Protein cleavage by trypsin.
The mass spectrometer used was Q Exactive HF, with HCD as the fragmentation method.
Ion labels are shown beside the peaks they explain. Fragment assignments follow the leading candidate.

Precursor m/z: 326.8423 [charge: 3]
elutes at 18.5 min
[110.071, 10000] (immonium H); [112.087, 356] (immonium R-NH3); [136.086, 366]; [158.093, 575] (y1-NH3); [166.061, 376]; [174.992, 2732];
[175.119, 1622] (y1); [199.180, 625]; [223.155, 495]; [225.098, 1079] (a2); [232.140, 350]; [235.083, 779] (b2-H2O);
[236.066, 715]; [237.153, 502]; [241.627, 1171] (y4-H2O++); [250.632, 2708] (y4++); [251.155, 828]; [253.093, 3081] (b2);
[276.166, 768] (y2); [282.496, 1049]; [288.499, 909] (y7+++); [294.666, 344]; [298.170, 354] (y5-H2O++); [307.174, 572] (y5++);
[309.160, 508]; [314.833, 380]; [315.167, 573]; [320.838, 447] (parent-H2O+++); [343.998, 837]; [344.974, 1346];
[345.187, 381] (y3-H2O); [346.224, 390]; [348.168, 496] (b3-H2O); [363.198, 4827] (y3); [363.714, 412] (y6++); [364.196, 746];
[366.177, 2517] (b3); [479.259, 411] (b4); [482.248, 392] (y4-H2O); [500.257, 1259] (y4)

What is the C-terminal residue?
Arginine (R).

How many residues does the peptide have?
It contains 8 residues.

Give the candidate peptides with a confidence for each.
{"DHLLHSTR": "very strong, 99%"}